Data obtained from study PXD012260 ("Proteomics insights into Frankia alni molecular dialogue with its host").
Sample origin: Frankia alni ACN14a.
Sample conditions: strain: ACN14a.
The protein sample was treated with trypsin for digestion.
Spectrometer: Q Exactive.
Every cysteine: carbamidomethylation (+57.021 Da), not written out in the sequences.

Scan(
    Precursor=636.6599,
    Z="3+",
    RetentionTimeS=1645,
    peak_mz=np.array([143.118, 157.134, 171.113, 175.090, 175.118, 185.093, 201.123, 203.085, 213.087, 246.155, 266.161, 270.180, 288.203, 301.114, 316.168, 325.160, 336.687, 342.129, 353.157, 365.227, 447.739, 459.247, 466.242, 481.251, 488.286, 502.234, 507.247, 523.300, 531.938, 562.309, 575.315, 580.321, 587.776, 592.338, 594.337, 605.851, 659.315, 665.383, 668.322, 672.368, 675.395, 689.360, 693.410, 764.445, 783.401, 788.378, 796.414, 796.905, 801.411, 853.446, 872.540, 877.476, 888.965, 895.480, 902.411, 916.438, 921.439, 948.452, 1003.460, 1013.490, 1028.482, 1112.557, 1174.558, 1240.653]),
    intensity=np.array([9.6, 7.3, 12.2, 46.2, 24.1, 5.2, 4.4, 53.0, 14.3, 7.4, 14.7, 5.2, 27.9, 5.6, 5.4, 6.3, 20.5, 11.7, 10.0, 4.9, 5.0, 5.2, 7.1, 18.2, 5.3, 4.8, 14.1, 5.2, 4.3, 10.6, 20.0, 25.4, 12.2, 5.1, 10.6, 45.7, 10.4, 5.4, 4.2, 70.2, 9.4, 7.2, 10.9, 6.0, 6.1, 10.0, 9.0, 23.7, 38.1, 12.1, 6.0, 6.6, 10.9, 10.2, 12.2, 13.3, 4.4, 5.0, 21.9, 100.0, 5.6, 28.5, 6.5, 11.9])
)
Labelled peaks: int(IG-CO) = 143.118, int(IG) = 171.113, a(2) = 175.090, y(1) = 175.118, int(PS) = 185.093, b(2) = 203.085, int(PD) = 213.087, int(HK) = 266.161, y(2) = 288.203, b(3) = 316.168, y(6)++ = 336.687, int(PDE) = 342.129, int(GSAH) = 353.157, int(HKV) = 365.227, y(4) = 488.286, y(9)++ = 507.247, y(5) = 575.315, b(7) = 668.322, y(6) = 672.368, y(12)++ = 689.360, y(7)-H2O = 783.401, b(8) = 796.414, y(15)++ = 796.905, y(7) = 801.411, y(16)++ = 853.446, b(9)-H2O = 877.476, y(17)++ = 888.965, b(9) = 895.480, y(8) = 916.438, y(9) = 1013.490, y(10) = 1112.557, y(11) = 1240.653
Best hit: MAIGSAHKVPDEPSAEIR
How sure: very high
Theoretical neutral mass: 1906.9571 Da
Share of listed intensity explained: 68%
Backbone bonds with an ion: 14 of 17
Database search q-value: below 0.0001
Protein match: Cell shape-determining protein MreB (mreB, Q0RPG7)
Protein positions: 203-220
Protein's organism: Frankia alni
Measured neutral mass: 1906.958 Da